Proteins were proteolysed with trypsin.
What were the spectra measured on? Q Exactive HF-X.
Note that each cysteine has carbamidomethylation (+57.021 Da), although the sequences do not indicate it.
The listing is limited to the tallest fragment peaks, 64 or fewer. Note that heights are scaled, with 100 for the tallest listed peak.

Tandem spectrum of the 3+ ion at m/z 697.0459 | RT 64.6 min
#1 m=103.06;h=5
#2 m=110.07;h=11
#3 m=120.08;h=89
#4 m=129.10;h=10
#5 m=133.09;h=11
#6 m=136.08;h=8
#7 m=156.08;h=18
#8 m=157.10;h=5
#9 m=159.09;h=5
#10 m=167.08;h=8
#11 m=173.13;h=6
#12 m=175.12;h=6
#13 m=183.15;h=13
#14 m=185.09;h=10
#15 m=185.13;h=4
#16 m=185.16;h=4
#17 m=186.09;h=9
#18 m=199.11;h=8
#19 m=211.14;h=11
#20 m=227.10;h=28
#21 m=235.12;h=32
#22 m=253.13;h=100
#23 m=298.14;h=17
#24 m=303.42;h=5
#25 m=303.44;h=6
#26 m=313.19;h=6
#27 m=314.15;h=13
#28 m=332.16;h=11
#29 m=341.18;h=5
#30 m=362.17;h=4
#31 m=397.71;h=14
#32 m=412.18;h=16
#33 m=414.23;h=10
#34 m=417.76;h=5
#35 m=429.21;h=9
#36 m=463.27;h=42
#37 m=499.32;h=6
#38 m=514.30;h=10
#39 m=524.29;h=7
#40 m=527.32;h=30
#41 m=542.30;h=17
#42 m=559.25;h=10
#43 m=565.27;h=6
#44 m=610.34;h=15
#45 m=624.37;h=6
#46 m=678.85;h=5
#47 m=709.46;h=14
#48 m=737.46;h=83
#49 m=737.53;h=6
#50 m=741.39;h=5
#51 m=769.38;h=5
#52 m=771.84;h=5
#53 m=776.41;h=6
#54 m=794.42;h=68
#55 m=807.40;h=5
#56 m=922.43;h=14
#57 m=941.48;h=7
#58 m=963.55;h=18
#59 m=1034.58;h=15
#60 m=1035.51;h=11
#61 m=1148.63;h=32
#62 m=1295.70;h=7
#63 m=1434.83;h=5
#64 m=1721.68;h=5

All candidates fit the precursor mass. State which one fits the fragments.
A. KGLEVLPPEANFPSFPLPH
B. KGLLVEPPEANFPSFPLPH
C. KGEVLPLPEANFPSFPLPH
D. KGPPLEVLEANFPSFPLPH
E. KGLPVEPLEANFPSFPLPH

KGEVLPLPEANFPSFPLPH, option C. Matched b and y ions per candidate: 14 for A, 13 for B, 16 for C, 12 for D and 13 for E.

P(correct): 99%
Peak annotations: 110.07 is immonium H; 120.08 is immonium F; 156.08 is y1; 157.10 is int. PS-CO; 167.08 is int. PS-H2O; 183.15 is int. LP-CO; 185.09 is int. PS; 186.09 is int. AN; 199.11 is b4-NH3^2+; 211.14 is int. LP; 227.10 is int. PE; 235.12 is y2-H2O; 253.13 is y2; 298.14 is b3-NH3; 314.15 is int. FPS-H2O; 332.16 is int. FPS; 397.71 is y7^2+; 412.18 is int. PEAN; 414.23 is b4; 417.76 is b8^2+; 429.21 is int. PSFP; 463.27 is y4; 499.32 is a5; 527.32 is b5; 542.30 is int. PSFPL; 559.25 is int. PEANF; 610.34 is y5; 624.37 is b6; 709.46 is a7; 737.46 is b7; 776.41 is y7-H2O; 794.42 is y7; 941.48 is y8; 963.55 is b9; 1034.58 is b10; 1148.63 is b11; 1295.70 is b12